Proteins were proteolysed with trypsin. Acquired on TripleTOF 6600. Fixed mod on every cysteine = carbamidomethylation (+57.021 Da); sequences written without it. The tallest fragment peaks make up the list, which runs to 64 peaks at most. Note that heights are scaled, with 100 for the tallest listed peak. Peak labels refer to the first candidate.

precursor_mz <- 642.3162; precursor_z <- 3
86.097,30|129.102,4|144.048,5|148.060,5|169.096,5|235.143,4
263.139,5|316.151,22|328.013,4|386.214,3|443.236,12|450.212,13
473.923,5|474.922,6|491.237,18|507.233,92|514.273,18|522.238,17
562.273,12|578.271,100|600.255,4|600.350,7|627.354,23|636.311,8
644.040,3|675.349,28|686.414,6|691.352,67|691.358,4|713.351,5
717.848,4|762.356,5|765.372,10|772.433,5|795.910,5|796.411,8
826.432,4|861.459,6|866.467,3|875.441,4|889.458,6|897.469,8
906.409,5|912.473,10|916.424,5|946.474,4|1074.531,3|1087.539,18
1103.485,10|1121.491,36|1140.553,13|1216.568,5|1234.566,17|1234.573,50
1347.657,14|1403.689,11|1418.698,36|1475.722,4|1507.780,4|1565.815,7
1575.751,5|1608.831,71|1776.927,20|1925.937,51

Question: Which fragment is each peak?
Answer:
| m/z | ion |
|---|---|
| 86.097 | immonium L/I |
| 169.096 | PA internal |
| 235.143 | a2 |
| 263.139 | b2 |
| 386.214 | y4-CH4SO |
| 443.236 | y5-CH4SO |
| 450.212 | y4 |
| 507.233 | y5 |
| 514.273 | y6-CH4SO |
| 522.238 | b4 |
| 578.271 | y6 |
| 627.354 | y7-CH4SO |
| 636.311 | precursor-H2O³⁺ |
| 691.358 | y7 |
| 861.459 | y9 |
| 906.409 | b8 |
| 1103.485 | b11-H2O |
| 1121.491 | b11 |
| 1216.568 | b12-H2O |
| 1234.573 | b12 |
| 1347.657 | b13 |
| 1403.689 | y15 |
| 1418.698 | b14 |
| 1475.722 | b15 |

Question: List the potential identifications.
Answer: {"VYMQPASEGTGIIAGGAM[Oxidation]R": "near certain, 99%"}

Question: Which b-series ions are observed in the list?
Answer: b2, b4, b8, b11, b12, b13, b14 and b15.